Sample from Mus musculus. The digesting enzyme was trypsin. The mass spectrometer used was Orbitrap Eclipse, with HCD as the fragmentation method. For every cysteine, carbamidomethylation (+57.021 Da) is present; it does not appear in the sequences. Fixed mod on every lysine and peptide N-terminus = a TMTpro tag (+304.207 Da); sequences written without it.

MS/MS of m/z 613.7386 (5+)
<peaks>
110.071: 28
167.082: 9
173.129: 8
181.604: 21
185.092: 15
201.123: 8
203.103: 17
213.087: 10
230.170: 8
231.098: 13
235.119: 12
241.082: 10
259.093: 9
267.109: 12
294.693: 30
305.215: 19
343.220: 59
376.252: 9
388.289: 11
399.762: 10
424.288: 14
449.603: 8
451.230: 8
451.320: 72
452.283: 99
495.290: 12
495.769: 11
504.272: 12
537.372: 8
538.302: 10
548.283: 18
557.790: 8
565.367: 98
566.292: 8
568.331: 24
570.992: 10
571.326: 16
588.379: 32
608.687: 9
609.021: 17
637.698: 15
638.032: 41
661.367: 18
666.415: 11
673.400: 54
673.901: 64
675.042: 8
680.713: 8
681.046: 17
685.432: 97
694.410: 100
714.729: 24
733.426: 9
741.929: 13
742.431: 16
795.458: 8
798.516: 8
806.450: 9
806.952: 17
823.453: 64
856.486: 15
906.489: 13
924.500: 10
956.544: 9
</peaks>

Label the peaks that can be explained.
mz,ion
451.320,y1
588.379,y2
294.693,y2(2+)
685.432,y3
343.220,y3(2+)
798.516,y4
399.762,y4(2+)
568.331,y7(2+)
673.400,y9(2+)
741.929,y10(2+)
806.450,y11(2+)
570.992,y12(3+)
608.687,y13(3+)
637.698,y14(3+)
680.713,y15(3+)
452.283,b1
565.367,b2
694.410,b3
823.453,b4
924.500,b5
906.489,b5-18
424.288,a1
537.372,a2
666.415,a3
795.458,a4
173.129,int SL-28
185.092,int TT-18
201.123,int SL
203.103,int TT
213.087,int ET-18
231.098,int ET
235.119,int HP
241.082,int EE-18
259.093,int EE
267.109,int EH
451.230,int IHAE
548.283,int PIHAE
661.367,int PIHAEL
110.071,Imm-H
305.215,cleaved tag
571.326,y12(3+) iso1
609.021,y13(3+) iso1
673.901,y9(2+) iso1
681.046,y15(3+) iso1
742.431,y10(2+) iso1
806.952,y11(2+) iso1

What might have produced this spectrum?
- FLEETTESLVEHPIHAELPHK: very high

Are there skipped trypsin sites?
There are none.